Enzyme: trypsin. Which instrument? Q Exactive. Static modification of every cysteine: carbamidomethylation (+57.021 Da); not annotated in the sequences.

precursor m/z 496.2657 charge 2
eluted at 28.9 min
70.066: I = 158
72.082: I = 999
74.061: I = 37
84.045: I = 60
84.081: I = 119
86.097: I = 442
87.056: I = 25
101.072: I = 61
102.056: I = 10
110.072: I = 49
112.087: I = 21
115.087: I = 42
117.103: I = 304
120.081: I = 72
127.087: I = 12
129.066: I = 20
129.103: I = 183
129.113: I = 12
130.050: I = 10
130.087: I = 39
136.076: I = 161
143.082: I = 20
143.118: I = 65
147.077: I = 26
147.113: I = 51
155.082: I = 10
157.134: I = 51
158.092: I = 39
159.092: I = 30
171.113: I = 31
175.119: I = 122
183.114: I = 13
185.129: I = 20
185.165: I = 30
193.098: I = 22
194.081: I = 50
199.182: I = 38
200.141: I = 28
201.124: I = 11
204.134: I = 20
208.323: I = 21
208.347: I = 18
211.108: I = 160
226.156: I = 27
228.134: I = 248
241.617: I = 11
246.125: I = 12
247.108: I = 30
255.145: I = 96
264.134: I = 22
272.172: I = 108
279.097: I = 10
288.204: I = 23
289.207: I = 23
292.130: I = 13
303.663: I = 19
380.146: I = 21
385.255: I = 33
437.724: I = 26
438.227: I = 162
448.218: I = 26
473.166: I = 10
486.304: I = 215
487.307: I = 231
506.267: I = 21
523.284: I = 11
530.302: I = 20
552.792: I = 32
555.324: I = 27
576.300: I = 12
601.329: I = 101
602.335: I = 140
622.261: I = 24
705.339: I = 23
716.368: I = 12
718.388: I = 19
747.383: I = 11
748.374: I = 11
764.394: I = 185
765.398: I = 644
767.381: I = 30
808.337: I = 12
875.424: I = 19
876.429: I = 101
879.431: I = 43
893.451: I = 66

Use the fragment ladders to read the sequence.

For the precursor at m/z 496.2657 in charge state 2+, the neutral mass is 990.517 Da.

Series: y; read from: C-terminus; start: water plus a proton (19.018):
y1 175.119: +156.101 = R
y2 272.172: +97.053 = P
y3 385.255: +113.083 = L/I
y4 486.304: +101.049 = T
y5 601.329: +115.025 = D
y6 764.394: +163.065 = Y
Step from the final y ion to the whole peptide (MH+): 227.13 = possibly A + R, or L/I + N, or Q + V (order not shown)

These steps get as far as (227.13 Da)YDTLPR, leaving the gaps open. Each L may be isoleucine.

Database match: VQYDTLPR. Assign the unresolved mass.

Gap 227.13 -> VQ (227.127)
Calculated mass 990.513 Da; observed 990.517 Da.

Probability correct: 99%
What each peak is:
y1: 175.119
y2: 272.172
y3: 385.255
y4: 486.304
y5: 601.329
y6: 764.394
b2: 228.134
y1-NH3: 158.092
y2-NH3: 255.145
y7-NH3: 875.424
y7-H2O^2+: 437.724
b2-NH3: 211.108
a2: 200.141
internal QY-CO: 264.134
internal YD: 279.097
internal QY: 292.130
internal YDT: 380.146
imm(P): 70.066
imm(V): 72.082
imm(T): 74.061
imm(Q-NH3): 84.045
imm(L/I): 86.097
imm(Q): 101.072
imm(R-NH3): 112.087
imm(R): 129.113
imm(Y): 136.076